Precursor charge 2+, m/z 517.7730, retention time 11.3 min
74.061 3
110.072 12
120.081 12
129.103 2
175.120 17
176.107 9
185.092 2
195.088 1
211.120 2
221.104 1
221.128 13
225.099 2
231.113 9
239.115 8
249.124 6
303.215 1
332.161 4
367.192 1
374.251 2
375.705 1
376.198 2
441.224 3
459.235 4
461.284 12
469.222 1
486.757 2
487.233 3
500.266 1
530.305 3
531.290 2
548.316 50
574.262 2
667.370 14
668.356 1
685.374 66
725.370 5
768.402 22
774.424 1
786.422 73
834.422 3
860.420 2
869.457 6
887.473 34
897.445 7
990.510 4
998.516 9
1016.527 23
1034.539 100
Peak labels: y1 at 175.120, y2 at 303.215, y3 at 374.251, y4 at 461.284, y5 at 548.316, y6 at 685.374, y7 at 786.422, y8 at 887.473, b2 at 249.124, b4 at 487.233, b5 at 574.262, b8 at 860.420, y5-H2O at 530.305, y5-NH3 at 531.290, y6-H2O at 667.370, y8-H2O at 869.457, b2-H2O at 231.113, b3-H2O at 332.161, b4-H2O at 469.222, a2 at 221.128, a4 at 459.235, parent at 1034.539, internal TH-CO at 211.120, internal TH-H2O at 221.104, internal HS at 225.099, internal TH at 239.115, imm(T) at 74.061, imm(H) at 110.072, imm(F) at 120.081
Assignment: FTTHSSAKR
Confidence in the match: 0.99
Elemental formula: C44H71N15O14; Theoretical neutral mass: 1033.5305 Da; Bonds covered: 8 of 8; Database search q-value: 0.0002; Residues the ladder does not order: none

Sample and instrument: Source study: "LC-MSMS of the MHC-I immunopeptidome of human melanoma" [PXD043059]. The sample originates from Homo sapiens. Experimental condition: extract: MHC class I immunoprecipitated peptides. Digestion: none; peptides measured without protease treatment. Note that the instrument was orbitrap.